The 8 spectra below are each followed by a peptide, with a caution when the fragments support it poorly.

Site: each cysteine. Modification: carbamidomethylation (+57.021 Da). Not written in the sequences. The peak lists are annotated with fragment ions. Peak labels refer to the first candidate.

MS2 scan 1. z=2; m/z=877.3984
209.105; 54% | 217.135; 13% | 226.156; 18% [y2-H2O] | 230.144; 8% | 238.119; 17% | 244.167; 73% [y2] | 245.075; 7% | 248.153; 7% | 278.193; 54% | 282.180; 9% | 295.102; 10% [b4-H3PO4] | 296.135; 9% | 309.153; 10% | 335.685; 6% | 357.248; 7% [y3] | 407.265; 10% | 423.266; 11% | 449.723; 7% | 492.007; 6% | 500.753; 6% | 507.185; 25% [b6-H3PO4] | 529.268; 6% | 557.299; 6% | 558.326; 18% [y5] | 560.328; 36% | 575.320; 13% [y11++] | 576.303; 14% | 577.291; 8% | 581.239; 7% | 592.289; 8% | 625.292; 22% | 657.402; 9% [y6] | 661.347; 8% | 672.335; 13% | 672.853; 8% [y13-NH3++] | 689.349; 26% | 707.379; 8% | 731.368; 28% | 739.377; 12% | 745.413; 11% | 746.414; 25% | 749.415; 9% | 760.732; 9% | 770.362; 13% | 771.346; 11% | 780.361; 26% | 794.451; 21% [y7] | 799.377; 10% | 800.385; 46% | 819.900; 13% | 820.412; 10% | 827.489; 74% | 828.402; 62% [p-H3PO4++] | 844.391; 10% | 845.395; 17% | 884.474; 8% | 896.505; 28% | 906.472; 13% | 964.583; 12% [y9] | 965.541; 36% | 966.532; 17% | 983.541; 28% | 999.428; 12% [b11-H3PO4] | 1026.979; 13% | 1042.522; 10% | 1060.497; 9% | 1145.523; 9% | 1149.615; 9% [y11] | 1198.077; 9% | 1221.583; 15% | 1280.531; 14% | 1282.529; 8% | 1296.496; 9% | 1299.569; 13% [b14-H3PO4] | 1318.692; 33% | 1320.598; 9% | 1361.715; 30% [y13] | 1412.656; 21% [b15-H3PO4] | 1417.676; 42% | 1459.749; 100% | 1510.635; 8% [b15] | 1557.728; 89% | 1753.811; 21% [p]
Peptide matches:
1. [Gln->pyro-Glu]-QGGS[Phospho]PDGQGLHVSNLPK, probability 99%
PTMs: cyclisation to pyroglutamate on the N-terminus and phosphorylation on S4 | Chemical formula: C71H113N22O28P | Theoretical neutral mass: 1752.7832 Da | Matched intensity: 24% | Bonds covered: 8 of 16

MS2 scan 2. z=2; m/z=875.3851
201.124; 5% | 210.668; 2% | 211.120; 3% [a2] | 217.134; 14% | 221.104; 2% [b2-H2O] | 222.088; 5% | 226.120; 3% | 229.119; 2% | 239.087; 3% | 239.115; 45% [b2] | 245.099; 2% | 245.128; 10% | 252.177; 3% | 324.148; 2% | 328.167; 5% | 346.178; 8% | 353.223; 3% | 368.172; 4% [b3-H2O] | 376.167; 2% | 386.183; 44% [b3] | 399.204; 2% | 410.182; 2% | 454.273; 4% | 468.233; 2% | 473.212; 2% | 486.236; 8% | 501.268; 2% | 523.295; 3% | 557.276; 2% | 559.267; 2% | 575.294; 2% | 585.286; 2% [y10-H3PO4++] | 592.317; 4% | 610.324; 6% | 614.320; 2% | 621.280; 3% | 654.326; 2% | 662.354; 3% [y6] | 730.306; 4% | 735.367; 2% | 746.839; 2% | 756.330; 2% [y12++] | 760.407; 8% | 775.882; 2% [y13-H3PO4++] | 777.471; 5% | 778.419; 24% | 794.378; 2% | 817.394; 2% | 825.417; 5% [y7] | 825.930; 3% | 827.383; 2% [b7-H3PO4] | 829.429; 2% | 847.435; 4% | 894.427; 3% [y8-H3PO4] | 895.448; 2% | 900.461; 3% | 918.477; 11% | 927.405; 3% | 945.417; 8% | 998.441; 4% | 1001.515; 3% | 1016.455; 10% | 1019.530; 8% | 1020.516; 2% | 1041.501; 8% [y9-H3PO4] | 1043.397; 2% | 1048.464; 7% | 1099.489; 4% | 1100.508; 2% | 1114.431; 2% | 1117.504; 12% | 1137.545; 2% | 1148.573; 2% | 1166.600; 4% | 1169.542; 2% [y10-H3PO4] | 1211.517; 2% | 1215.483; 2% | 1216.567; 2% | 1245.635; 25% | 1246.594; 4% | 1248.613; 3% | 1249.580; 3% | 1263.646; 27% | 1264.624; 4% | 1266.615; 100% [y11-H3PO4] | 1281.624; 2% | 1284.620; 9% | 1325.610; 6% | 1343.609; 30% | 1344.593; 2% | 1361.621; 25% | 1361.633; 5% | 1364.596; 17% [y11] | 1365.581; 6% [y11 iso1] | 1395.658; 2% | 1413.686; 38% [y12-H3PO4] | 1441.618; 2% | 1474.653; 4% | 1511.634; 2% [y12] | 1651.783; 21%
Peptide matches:
1. THFPQFS[Phospho]YSASIRE, probability 99%
PTMs: phosphorylation on S7 | Chemical formula: C76H109N20O26P | Theoretical neutral mass: 1748.7560 Da | Matched intensity: 40% | Bonds covered: 4 of 13

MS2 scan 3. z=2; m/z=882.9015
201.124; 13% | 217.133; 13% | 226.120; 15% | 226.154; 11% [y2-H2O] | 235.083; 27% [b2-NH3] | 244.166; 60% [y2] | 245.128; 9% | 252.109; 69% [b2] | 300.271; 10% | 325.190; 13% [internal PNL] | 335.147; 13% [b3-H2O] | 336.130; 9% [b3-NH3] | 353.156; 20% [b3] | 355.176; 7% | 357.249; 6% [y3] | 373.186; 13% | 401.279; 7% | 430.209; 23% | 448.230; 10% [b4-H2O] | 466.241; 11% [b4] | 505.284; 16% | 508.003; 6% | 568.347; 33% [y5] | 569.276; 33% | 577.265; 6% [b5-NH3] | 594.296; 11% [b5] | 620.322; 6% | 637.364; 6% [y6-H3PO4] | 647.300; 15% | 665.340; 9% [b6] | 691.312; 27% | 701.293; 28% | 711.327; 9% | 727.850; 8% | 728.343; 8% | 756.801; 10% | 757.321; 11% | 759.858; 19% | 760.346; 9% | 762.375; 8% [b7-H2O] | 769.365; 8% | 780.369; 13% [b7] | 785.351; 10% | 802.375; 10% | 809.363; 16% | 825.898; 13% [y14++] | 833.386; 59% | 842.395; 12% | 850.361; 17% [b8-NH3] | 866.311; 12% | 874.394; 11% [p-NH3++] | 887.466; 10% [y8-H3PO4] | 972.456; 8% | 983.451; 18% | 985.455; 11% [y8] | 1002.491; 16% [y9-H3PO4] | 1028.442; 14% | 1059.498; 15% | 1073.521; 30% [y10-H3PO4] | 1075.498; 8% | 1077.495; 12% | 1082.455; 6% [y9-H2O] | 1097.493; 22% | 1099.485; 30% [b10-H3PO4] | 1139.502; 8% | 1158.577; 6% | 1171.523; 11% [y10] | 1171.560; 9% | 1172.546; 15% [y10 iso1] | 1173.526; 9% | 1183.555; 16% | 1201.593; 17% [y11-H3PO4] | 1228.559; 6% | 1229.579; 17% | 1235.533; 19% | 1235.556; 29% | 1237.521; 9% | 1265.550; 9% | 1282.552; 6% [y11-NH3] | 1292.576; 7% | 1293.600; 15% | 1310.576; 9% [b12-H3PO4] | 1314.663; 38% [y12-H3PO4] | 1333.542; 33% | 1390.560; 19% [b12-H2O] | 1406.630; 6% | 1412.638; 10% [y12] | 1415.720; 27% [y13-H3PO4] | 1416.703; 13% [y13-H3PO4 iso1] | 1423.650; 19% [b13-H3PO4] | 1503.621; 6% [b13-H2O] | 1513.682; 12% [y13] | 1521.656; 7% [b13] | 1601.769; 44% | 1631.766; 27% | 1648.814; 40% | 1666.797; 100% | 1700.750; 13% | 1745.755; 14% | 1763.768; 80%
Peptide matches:
1. NHTLQADSYS[Phospho]PNLPK, probability 90%
2. NHTLQADS[Phospho]YSPNLPK, probability 5%
These differ only in where the modification sits.
PTMs: phosphorylation on S10 | Chemical formula: C73H114N21O28P | Theoretical neutral mass: 1763.7880 Da | Matched intensity: 39% | Bonds covered: 10 of 14

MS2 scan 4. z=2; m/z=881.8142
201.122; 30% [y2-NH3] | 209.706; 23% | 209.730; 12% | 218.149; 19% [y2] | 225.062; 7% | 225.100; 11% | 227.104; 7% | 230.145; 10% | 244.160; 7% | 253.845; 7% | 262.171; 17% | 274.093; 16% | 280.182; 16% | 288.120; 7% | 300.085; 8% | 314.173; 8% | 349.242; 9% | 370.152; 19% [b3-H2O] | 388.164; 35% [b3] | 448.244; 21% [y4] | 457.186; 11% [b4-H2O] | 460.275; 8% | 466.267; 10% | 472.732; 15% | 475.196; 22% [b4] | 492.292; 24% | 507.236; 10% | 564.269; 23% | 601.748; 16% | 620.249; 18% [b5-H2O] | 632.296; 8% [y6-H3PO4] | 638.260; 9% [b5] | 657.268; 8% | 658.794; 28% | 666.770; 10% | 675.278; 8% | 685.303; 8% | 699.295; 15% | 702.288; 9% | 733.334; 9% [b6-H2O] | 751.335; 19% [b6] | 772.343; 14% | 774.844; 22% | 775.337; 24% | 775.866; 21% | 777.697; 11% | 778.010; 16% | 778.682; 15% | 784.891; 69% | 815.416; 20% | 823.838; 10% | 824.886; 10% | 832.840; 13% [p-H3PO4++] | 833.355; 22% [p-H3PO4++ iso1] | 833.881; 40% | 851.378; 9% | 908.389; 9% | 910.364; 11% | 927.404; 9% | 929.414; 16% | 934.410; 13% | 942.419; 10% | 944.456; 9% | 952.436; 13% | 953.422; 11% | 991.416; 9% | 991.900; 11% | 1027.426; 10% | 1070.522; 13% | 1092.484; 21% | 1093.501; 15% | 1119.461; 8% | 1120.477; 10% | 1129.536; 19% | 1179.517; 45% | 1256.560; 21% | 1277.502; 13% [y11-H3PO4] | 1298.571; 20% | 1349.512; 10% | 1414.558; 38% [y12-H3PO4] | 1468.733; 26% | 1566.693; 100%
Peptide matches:
1. YSHSYLS[Phospho]DS[Phospho]DTEAK, probability 98%
PTMs: phosphorylation on S7 and phosphorylation on S9 | Chemical formula: C68H101N17O34P2 | Theoretical neutral mass: 1761.6172 Da | Matched intensity: 22% | Bonds covered: 6 of 13

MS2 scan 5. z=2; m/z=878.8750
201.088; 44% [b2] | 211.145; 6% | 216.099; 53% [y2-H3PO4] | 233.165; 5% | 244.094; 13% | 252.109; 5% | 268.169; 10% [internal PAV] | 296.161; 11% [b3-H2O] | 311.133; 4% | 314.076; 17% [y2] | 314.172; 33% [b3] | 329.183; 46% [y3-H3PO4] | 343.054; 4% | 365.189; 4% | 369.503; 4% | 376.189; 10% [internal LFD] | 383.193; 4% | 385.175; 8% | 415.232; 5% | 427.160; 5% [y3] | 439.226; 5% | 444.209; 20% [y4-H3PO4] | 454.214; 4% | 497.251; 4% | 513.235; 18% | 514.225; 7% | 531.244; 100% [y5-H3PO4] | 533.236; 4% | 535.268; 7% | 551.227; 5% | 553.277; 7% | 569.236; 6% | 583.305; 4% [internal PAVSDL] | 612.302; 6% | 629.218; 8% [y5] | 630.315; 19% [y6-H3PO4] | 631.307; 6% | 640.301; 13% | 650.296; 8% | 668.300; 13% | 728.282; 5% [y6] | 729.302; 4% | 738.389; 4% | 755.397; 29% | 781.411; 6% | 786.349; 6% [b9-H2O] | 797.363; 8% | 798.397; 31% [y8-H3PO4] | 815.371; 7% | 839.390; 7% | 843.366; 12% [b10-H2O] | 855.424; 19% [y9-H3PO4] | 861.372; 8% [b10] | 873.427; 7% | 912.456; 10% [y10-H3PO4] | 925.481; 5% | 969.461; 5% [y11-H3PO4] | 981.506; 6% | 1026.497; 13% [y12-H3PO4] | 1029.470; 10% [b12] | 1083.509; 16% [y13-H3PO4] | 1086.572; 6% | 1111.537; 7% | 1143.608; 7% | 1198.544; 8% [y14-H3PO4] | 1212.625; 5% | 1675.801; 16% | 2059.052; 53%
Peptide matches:
1. EALFDGGGGGPAVSDLS[Phospho]Q, probability 99%
PTMs: phosphorylation on S17 | Chemical formula: C71H110N19O31P | Theoretical neutral mass: 1755.7353 Da | Matched intensity: 60% | Bonds covered: 7 of 17

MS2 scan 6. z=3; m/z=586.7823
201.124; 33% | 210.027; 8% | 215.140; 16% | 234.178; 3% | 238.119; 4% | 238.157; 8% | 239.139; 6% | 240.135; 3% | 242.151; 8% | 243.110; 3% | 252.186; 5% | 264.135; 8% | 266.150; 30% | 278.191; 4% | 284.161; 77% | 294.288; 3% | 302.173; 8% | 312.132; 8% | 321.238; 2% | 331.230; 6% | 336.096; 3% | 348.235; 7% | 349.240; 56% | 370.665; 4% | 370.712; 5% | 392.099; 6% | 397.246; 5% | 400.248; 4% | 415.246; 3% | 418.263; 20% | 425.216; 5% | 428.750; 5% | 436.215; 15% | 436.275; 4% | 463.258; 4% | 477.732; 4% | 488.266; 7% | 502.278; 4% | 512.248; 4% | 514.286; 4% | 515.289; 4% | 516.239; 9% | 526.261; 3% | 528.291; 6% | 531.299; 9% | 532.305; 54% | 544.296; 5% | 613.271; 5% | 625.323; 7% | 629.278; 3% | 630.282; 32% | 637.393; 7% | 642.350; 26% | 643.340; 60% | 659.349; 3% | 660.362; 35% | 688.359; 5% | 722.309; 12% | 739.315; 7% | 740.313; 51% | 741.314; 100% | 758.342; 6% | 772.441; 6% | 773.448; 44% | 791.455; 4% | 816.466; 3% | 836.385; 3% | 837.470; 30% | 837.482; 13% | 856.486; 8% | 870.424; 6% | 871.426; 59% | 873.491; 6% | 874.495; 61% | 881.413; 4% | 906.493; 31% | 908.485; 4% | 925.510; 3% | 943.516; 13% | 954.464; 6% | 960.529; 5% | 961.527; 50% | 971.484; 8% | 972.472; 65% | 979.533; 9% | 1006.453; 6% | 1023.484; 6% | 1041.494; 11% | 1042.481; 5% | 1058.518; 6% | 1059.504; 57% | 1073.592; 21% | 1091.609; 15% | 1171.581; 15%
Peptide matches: not identified

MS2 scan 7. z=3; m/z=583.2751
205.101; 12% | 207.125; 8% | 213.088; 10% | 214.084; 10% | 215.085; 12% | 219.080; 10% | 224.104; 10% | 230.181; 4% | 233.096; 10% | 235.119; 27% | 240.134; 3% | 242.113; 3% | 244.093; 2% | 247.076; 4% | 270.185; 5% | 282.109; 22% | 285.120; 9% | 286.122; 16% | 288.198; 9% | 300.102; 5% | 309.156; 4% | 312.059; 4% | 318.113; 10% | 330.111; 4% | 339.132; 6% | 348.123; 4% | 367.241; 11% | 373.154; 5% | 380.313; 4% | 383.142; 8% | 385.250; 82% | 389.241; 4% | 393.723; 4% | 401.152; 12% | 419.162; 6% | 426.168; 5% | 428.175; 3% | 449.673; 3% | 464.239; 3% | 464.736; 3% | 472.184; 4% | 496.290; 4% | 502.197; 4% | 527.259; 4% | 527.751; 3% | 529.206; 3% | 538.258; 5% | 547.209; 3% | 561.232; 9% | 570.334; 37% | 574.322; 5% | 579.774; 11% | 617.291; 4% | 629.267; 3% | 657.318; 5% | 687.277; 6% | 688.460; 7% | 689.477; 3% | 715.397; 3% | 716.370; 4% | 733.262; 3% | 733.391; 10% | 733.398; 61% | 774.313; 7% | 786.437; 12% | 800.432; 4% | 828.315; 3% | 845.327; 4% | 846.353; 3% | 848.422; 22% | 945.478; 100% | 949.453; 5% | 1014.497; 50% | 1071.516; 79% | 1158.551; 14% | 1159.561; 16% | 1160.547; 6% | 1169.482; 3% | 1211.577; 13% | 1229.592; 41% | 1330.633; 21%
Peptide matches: unidentified

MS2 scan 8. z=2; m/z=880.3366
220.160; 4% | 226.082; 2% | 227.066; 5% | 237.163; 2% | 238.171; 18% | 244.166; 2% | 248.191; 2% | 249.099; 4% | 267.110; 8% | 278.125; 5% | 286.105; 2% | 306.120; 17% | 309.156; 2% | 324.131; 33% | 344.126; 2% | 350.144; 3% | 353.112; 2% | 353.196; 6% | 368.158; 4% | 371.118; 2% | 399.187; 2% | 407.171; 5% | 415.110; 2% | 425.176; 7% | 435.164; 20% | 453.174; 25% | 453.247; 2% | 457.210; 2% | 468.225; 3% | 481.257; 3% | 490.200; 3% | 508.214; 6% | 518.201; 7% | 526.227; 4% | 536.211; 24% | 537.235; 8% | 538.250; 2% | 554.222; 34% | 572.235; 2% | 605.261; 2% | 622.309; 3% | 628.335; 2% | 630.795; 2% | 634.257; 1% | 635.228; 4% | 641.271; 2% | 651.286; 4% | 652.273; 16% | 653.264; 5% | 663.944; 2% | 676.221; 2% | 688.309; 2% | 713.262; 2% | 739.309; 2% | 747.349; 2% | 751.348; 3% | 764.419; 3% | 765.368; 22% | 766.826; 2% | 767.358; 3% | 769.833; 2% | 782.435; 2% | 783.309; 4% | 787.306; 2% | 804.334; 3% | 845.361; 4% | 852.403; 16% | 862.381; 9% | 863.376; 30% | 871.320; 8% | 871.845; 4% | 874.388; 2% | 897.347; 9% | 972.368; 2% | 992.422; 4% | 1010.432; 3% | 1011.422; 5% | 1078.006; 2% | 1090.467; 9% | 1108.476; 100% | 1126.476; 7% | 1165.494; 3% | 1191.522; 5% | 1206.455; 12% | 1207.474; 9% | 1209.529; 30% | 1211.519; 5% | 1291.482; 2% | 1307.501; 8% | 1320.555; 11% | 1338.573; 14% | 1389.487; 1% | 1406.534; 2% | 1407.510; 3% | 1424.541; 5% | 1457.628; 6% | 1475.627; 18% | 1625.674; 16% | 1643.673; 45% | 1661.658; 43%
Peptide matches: no confident match

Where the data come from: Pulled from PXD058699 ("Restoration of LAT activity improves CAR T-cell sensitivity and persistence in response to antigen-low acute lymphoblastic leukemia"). The biological material was derived from Homo sapiens. Proteins were subjected to digestion with trypsin. The instrument in this experiment was Q Exactive HF-X. Fragment peaks have been charge-reduced to 1+ wherever their charge could be determined.